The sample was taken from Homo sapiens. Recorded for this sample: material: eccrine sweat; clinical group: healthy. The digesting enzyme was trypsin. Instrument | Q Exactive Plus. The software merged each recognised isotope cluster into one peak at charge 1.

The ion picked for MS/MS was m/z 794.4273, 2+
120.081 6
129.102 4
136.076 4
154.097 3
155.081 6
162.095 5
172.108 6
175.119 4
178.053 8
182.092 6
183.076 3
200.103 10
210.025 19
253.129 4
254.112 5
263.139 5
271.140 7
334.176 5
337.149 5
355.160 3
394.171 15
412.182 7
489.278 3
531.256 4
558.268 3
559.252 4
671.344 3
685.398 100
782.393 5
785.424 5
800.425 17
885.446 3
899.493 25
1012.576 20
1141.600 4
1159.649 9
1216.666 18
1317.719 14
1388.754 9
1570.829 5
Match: QAATGFIVDPVSNLR
Match confidence: 0.99
Modified residues: none | Calculated mass: 1586.8417 Da | Mass error: -1.0 ppm | Share of listed intensity explained: 75% | Bonds covered: 10 of 14 | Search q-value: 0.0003 | From protein: Desmoplakin (DSP, P15924) | Position in protein: 2295-2309 | Termini: one end was not made by the enzyme | Residues whose order the peaks leave open: Q1-A2, P10-V11, S12-L14
Peak labels: 120.081 imm. F, 172.108 a2, 175.119 y1, 182.092 b2-H2O, 183.076 b2-NH3, 200.103 b2, 253.129 b3-H2O, 254.112 b3-NH3, 271.140 b3, 355.160 b4-NH3, 412.182 b5-NH3, 489.278 y4, 558.268 b6-H2O, 559.252 b6-NH3, 671.344 b7-H2O, 685.398 y6, 785.424 precursor-H2O++, 800.425 y7, 885.446 b9-H2O, 899.493 y8, 1012.576 y9, 1159.649 y10, 1216.666 y11, 1317.719 y12, 1388.754 y13